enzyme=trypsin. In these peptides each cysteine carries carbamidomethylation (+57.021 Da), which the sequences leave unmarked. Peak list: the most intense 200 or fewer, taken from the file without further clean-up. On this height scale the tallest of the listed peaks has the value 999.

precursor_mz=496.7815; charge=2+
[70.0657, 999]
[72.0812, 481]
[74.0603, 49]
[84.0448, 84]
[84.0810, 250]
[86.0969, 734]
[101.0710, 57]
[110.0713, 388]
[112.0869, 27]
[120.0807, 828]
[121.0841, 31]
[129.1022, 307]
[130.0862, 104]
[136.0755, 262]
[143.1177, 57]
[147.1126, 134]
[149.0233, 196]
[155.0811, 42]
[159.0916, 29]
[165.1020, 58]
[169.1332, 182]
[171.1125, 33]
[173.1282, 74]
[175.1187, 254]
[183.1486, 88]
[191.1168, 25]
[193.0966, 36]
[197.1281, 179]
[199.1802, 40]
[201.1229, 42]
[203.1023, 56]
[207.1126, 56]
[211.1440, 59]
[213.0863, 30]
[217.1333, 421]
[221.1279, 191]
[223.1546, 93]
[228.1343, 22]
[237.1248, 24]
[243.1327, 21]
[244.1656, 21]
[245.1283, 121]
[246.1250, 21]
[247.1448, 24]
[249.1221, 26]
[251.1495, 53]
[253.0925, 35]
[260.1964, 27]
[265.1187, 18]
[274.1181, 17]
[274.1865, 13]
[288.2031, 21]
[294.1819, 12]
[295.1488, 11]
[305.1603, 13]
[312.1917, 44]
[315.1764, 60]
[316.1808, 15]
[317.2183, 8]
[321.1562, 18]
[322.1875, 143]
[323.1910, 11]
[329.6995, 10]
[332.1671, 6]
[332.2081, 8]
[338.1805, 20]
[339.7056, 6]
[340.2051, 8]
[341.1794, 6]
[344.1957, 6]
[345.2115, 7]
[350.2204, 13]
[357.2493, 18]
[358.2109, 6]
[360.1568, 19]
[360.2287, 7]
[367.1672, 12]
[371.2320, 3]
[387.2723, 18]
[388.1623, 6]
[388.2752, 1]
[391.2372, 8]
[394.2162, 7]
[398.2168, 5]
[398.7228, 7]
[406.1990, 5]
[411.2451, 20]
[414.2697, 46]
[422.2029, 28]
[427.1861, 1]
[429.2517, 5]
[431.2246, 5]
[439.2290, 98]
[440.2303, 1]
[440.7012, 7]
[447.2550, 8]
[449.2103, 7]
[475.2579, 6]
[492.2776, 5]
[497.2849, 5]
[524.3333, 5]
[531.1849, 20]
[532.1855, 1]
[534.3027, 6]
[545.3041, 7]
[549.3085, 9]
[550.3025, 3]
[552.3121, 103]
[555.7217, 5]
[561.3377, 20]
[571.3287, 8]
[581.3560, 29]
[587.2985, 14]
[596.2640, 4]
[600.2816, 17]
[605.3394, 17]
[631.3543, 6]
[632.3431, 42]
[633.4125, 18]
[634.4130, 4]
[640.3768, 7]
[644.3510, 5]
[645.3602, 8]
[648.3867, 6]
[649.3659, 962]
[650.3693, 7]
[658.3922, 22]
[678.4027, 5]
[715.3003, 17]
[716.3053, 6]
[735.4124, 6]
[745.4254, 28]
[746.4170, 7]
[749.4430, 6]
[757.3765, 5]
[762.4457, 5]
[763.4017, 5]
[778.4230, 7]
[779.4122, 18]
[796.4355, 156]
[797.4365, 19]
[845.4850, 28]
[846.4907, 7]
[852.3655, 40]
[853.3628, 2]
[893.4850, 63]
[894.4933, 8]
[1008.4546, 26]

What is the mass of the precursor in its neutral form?
Take the m/z, subtract 1.00728, multiply what remains by 2, and you get 991.548 Da.

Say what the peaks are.
70.0657 is P immonium; 649.3659 is y5; 120.0807 is F immonium; 86.0969 is L/I immonium; 72.0812 is V immonium; 217.1333 is PF-CO internal; 136.0755 is Y immonium; 175.1187 is y1; 169.1332 is a2; 197.1281 is b2; 796.4355 is y6; 245.1283 is PF internal; 552.3121 is y4; 439.2290 is y3; 183.1486 is PL-CO internal; 893.4850 is y7; 211.1440 is PL internal; 74.0603 is T immonium; 312.1917 is PLT internal; 632.3431 is y5-NH3; 121.0841 is F immonium isotope; 422.2029 is y3-NH3; 112.0869 is R-NH3 immonium; 237.1248 is TY-CO internal; 338.1805 is y2; 797.4365 is y6 isotope; 321.1562 is y2-NH3; 265.1187 is TY internal; 779.4122 is y6-NH3; 294.1819 is PLT-H2O internal; 894.4933 is y7 isotope; 650.3693 is y5 isotope; 398.7228 is y6^2; 778.4230 is y6-H2O; 631.3543 is y5-H2O; 534.3027 is y4-H2O; 344.1957 is b3; 358.2109 is FPL internal; 475.2579 is PLTY internal; 440.2303 is y3 isotope

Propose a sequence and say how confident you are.
* VPFPLTYR | very strong
Likely interfering peptide: HIETDHFQVSFVFNHK, 4+, precursor 497.00. Ions: 147.1126 is y1; 251.1495 is b2; 398.2168 is y3; 596.2640 is b5; 644.3510 is y5; 1008.4546 is b8